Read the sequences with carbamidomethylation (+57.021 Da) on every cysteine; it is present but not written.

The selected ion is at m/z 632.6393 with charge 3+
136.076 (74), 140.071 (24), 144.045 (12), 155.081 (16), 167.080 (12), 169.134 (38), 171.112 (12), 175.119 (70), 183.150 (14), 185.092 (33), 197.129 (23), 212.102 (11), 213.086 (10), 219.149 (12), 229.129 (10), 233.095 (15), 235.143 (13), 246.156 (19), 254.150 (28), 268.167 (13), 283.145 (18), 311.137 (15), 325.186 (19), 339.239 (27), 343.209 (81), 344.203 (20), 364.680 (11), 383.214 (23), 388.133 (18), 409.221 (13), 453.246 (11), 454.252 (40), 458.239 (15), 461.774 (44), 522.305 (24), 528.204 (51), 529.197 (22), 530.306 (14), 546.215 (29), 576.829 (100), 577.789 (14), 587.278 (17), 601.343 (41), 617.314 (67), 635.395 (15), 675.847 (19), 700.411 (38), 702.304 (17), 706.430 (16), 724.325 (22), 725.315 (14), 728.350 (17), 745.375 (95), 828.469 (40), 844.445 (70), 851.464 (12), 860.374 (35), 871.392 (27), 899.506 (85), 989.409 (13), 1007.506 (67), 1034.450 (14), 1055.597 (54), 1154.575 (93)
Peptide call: QTSDNPVFYVQYAHAR, very high
Elemental formula: C85H122N24O26 | Bond coverage: 10 of 15 | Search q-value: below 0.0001 | Source protein: Arginine--tRNA ligase (argS, Q0RD93) | Protein's organism: Frankia alni | Precursor neutral mass: 1894.896 Da | Order taken from the database: Q1-N5, P6-V7
Interpreted peaks: 136.076 is Y immonium, 169.134 is int(PV-CO), 175.119 is y1, 197.129 is int(PV), 212.102 is b2-H2O, 213.086 is b2-NH3, 229.129 is y2-NH3, 246.156 is y2, 283.145 is int(FY-CO), 311.137 is int(FY), 364.680 is y6-NH3 2+, 383.214 is y3, 454.252 is y4, 458.239 is int(NPVF), 528.204 is b5-H2O, 546.215 is b5, 577.789 is y9 2+, 617.314 is y5, 675.847 is y11 2+, 724.325 is b7-H2O, 725.315 is b7-NH3, 728.350 is y6-NH3, 745.375 is y6, 844.445 is y7, 871.392 is b8-H2O, 1007.506 is y8, 1034.450 is b9-H2O, 1154.575 is y9

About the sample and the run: Sample origin: Frankia alni ACN14a. Sample details: strain: ACN14a. Digestion was done with trypsin. Recorded on Q Exactive.